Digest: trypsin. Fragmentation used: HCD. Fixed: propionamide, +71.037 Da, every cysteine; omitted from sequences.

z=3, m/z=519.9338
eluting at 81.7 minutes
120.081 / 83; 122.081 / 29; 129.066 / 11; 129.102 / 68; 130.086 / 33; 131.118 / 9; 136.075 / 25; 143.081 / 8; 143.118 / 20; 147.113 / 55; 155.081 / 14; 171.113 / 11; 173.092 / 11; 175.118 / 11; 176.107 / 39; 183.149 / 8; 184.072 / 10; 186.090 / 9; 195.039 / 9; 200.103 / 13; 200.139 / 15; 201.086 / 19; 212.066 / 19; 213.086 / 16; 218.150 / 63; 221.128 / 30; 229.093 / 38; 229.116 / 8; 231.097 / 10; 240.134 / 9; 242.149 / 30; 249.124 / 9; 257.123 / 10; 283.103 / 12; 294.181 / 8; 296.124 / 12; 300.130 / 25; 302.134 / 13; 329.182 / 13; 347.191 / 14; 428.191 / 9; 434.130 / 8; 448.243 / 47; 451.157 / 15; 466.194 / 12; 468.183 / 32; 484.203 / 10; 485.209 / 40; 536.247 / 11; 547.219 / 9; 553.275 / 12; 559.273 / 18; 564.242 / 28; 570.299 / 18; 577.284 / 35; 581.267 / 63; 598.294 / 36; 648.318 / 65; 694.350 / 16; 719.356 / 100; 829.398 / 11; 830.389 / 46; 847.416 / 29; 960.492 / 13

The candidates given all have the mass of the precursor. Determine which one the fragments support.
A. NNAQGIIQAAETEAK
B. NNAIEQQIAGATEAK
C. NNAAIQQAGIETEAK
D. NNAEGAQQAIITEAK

Answer: A
Matches (b and y ions) = 14 for A, 6 for B, 7 for C and 6 for D.

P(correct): 99%
Ions assigned: 129.102 y1-H2O, 130.086 y1-NH3, 143.081 internal AA, 143.118 internal GI-CO, 147.113 y1, 171.113 internal GI, 173.092 internal AE-CO, 200.103 internal AQ, 200.139 y2-H2O, 201.086 internal AE, 212.066 b2-NH3, 213.086 internal ET-H2O, 218.150 y2, 229.093 b2, 231.097 internal ET, 242.149 internal IQ, 257.123 internal AQG, 283.103 b3-NH3, 300.130 b3, 302.134 internal AET, 329.182 y3-H2O, 347.191 y3, 428.191 b4, 448.243 y4, 468.183 b5-NH3, 485.209 b5, 559.273 y5-H2O, 570.299 a6, 577.284 y5, 581.267 b6-NH3, 598.294 b6, 648.318 y6, 694.350 b7-NH3, 719.356 y7, 829.398 y8-H2O, 830.389 y8-NH3, 847.416 y8, 960.492 y9